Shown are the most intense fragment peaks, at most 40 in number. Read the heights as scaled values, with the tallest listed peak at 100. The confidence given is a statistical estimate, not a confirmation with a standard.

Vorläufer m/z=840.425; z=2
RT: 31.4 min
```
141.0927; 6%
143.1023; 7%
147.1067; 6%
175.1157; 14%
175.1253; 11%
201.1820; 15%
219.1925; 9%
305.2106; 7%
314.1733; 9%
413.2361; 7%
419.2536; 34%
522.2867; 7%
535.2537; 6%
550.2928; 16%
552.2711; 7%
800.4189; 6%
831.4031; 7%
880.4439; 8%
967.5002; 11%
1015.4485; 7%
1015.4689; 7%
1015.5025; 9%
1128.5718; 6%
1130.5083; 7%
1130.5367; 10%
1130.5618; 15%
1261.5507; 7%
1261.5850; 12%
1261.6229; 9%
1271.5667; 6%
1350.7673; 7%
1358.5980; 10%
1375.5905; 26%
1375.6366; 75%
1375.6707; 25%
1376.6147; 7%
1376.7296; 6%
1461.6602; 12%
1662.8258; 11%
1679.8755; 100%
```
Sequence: [iTRAQ8plex]-NMYSTNIFTER
Reliability: 99%
PTMs: an iTRAQ 8-plex tag on the N-terminus; Bond coverage: 7 of 10; Protein's organism: Felis catus
Assignments: y_1 = 175.1157; intact tag = 305.2106; b_1 = 419.2536; a_2 = 522.2867; y_4-17 = 535.2537; b_2 = 550.2928; y_4 = 552.2711; precursor-18^2 = 831.4031; y_7 = 880.4439; y_8 = 967.5002; b_6 = 1015.4689; b_7 = 1128.5718; y_9 = 1130.5367; y_10 = 1261.5850

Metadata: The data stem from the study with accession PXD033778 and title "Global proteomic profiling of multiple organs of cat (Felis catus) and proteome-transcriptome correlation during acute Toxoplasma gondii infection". This one is from Felis catus. Sample details: time: 7 days post-infection. Proteins were proteolysed with trypsin. Instrument of acquisition: TripleTOF 5600.